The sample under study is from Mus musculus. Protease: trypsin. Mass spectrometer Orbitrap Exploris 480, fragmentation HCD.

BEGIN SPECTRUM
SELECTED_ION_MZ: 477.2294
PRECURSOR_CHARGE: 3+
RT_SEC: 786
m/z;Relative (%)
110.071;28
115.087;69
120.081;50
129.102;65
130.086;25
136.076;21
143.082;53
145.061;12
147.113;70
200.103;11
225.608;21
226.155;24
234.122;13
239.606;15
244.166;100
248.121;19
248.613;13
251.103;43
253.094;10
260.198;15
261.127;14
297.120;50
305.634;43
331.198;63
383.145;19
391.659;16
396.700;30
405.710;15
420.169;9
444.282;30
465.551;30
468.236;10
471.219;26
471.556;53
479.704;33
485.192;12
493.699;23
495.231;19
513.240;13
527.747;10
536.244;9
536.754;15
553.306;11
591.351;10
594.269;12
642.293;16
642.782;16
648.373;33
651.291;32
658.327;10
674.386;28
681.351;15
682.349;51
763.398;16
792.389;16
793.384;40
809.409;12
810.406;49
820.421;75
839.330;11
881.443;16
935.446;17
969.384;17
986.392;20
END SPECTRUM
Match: KNDHN[+0.9840]GDGFISPK (99%)
PTMs: deamidation on N5
Calculated monoisotopic mass: 1428.6634 Da
Mass error: +2.1 ppm
Intensity explained: 61%
Protein: Peptidyl-prolyl cis-trans isomerase FKBP7 (Fkbp7, O54998)
Location: 196-208
Protein's organism: Mus musculus
Measured neutral mass: 1428.666 Da
Fragment annotation: [(110.071, "Imm-H"), (120.081, "Imm-F"), (129.102, "y(1)-H2O"), (130.086, "y(1)-NH3"), (147.113, "y(1)"), (226.155, "y(2)-H2O"), (239.606, "b(4)-NH3^2+"), (244.166, "y(2)"), (248.121, "b(4)^2+"), (253.094, "int(DH)"), (297.120, "b(5)-NH3^2+"), (305.634, "b(5)^2+"), (331.198, "y(3)"), (383.145, "b(7)-NH3^2+"), (391.659, "b(7)^2+"), (420.169, "b(8)^2+"), (444.282, "y(4)"), (471.219, "precursor-H2O^3+"), (471.556, "precursor-NH3^3+"), (485.192, "b(9)-NH3^2+"), (493.699, "b(9)^2+"), (495.231, "b(4)"), (527.747, "y(10)-H2O^2+"), (536.754, "y(10)^2+"), (591.351, "y(5)"), (594.269, "y(11)^2+"), (642.293, "b(12)^2+"), (642.782, "y(12)-NH3^2+"), (648.373, "y(6)"), (651.291, "y(12)^2+"), (763.398, "y(7)"), (820.421, "y(8)"), (839.330, "b(8)"), (935.446, "y(9)"), (969.384, "b(9)-NH3"), (986.392, "b(9)")]